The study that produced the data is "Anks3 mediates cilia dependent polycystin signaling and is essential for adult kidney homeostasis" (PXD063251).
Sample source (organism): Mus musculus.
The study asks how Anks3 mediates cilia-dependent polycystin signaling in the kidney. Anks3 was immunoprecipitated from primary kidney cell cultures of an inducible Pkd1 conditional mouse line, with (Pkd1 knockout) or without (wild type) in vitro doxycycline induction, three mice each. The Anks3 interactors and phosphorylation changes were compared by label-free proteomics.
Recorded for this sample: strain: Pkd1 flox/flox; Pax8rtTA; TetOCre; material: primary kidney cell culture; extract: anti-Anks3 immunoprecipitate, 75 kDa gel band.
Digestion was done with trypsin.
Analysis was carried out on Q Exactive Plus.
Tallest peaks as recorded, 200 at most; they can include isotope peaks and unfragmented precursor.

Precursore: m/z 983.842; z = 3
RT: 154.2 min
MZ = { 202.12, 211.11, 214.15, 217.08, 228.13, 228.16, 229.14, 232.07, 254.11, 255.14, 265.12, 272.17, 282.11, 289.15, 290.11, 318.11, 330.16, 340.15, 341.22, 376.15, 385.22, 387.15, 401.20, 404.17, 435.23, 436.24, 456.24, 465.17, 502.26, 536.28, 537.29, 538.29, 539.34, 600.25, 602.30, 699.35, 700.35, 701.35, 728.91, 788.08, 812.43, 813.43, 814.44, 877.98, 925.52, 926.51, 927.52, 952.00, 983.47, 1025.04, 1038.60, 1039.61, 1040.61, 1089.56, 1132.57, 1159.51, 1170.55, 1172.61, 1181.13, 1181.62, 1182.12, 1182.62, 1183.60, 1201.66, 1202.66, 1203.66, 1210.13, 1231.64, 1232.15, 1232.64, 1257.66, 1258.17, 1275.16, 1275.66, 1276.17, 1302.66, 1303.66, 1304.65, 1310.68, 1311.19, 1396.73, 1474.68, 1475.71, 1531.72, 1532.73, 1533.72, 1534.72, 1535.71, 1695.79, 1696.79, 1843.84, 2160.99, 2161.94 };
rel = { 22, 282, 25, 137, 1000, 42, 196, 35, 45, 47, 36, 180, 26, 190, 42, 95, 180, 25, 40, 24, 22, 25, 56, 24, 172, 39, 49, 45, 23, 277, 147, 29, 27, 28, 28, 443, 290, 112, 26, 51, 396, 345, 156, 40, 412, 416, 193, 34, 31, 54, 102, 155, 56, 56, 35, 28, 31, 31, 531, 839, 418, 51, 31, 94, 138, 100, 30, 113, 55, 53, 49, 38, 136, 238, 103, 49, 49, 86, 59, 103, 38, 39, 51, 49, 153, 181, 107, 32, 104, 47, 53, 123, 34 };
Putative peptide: SELASTPSGAFFQGISFPEISTRPPLGR (fairly confident)
PTMs: none | Chemical formula: C133H205N35O41 | Monoisotopic mass: 2948.5032 Da | Share of listed intensity explained: 29% | Backbone bonds with an ion: 10 of 27 | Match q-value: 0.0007 | Source protein: Lamina-associated polypeptide 2, isoforms alpha/zeta (Tmpo, Q61033) | Position in protein: 206-233 | Taxon: Mus musculus | Cleavage: one end was not made by the enzyme
Ions assigned: 217.08 is b2, 330.16 is b3, 401.20 is b4, 539.34 is y5, 728.91 is y13^2+, 877.98 is y16^2+, 1025.04 is y18^2+, 1132.57 is y21^2+, 1172.61 is y22-NH3^2+, 1181.13 is y22^2+, 1181.62 is y22^2+ isotope, 1182.12 is y22^2+ 2nd isotope, 1182.62 is y22^2+ 3rd isotope, 1231.64 is y23^2+, 1232.15 is y23^2+ isotope, 1232.64 is y23^2+ 2nd isotope, 1275.16 is y24^2+, 1275.66 is y24^2+ isotope, 1276.17 is y24^2+ 2nd isotope, 1310.68 is y25^2+, 1311.19 is y25^2+ isotope, 1475.71 is b15-H2O